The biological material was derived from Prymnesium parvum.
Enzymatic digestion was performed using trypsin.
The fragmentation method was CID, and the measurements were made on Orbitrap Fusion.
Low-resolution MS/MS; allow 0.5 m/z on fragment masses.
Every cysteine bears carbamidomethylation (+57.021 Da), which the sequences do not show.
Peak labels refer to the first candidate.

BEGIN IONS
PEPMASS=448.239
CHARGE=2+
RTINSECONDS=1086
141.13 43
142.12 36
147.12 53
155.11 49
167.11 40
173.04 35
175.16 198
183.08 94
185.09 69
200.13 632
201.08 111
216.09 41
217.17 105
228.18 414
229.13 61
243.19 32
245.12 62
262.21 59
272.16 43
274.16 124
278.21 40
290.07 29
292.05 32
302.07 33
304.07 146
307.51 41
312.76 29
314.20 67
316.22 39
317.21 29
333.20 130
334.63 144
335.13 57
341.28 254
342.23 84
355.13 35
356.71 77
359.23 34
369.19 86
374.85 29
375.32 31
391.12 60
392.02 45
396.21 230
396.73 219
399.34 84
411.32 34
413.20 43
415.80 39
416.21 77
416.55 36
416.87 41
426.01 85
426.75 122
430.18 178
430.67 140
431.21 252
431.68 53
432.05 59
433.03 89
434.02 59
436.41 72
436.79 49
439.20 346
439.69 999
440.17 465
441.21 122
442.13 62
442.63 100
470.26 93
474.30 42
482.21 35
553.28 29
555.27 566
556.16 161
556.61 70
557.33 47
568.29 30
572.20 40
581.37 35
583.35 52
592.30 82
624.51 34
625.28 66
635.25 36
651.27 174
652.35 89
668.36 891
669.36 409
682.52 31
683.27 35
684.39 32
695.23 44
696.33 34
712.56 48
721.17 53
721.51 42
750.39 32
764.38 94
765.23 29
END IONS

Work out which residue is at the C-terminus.
Arginine, i.e. R.

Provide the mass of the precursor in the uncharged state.
The calculation (m/z − 1.00728) × 2 returns 894.463 Da.

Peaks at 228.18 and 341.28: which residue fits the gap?
The residue mass of leucine or isoleucine (L/I) is 113.08, which matches the gap of 113.10.

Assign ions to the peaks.
175.16 [y1 +R], 304.07 [y2 +E], 441.21 [y3 +H], 555.27 [y4 +N], 668.36 [y5 +L], 334.63 [y5^2], 228.18 [b2 +NL], 341.28 [b3 +L], 592.30 [b5 +NH], 764.38 [y6-NH3], 200.13 [a2], 439.69 [parent-H2O^2], 440.17 [parent-NH3^2], 556.16 [y4 isotope], 669.36 [y5 isotope], 765.23 [y6-NH3 isotope]

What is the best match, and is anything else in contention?
NLLNHER - secure, 98%

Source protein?
UDP-glucose 6-dehydrogenase (AB1Y20_010928, A0AB34IPW3), residues 457 to 463.

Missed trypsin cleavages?
Zero missed sites.

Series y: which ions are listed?
y1, y2, y3, y4 and y5.

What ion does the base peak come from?
The ion parent-H2O^2 gives the peak at m/z 439.69; it corresponds to the whole peptide after loss of water.